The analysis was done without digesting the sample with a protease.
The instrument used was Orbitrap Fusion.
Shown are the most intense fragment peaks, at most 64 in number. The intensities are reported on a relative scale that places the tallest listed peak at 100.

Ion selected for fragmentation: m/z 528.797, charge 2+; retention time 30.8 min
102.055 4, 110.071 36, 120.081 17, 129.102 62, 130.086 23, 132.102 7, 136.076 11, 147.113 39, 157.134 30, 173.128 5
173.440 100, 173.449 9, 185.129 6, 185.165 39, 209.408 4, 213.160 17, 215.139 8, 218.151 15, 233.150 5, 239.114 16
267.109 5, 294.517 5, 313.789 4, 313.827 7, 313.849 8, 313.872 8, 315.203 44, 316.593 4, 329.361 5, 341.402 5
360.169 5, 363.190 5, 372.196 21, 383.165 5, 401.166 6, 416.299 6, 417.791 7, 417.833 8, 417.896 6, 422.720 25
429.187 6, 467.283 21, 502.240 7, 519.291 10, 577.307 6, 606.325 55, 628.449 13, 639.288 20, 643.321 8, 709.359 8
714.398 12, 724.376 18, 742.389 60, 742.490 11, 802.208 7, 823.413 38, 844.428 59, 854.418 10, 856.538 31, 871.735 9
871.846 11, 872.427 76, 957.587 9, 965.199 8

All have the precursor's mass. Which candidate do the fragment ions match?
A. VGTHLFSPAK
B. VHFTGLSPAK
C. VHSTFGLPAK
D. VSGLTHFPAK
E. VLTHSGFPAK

Choice E, VLTHSGFPAK. Matched b and y ions by option: 4 for A, 4 for B, 4 for C, 4 for D and 10 for E.

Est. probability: 99%
Marked peaks:
mz,ion
110.071,Imm-H
120.081,Imm-F
129.102,y1-H2O
130.086,y1-NH3
147.113,y1
185.165,a2
213.160,b2
215.139,internal LT
218.151,y2
239.114,internal TH
315.203,y3
363.190,y7-H2O++
372.196,y7++
383.165,internal THSG
422.720,y8++
429.187,internal HSGF
519.291,y5
577.307,b6-H2O
606.325,y6
714.398,a7
724.376,b7-H2O
742.389,b7
844.428,y8